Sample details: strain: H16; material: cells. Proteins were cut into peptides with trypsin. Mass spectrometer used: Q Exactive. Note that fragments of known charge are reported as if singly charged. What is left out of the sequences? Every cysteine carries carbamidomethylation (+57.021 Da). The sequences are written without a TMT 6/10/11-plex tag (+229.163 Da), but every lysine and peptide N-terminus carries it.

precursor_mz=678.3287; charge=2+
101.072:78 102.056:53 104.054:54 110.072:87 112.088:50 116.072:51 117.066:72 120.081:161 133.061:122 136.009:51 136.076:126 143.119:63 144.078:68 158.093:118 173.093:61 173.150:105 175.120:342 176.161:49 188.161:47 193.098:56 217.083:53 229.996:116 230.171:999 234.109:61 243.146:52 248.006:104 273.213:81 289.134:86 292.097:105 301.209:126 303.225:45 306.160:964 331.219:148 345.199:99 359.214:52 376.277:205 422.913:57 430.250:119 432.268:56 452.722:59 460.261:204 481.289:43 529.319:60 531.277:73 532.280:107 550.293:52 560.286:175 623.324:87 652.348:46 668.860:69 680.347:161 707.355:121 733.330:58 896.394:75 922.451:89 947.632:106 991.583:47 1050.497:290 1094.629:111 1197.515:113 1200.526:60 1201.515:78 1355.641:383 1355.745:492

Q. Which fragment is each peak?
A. imm(E) = 102.056, imm(M) = 104.054, imm(R-NH3) = 112.088, imm(Y) = 136.076, y1-NH3 = 158.093, y1 = 175.120, intact tag = 230.171, y2-NH3 = 289.134, a1 = 303.225, y2 = 306.160, b1 = 331.219, a2 = 432.268, b2 = 460.261, b3 = 623.324, a4 = 652.348, b4 = 680.347, y7 = 733.330, y8 = 896.394, b8 = 1050.497, precursor = 1355.641

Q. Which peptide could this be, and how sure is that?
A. {"TEYGPGTDMR": "99%"}

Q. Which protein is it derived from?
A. Copper resistance protein A, multi-copper oxidase (copA, Q0JZ57), residues 449 to 458.

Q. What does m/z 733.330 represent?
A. The ion observed at m/z 733.330 is y7. It represents the last 7 residues (GPGTDMR), charge 1+.

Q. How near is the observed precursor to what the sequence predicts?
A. Theoretical m/z = 678.3268, thus error = +2.8 ppm.

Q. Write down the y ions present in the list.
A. y1, y2, y7 and y8.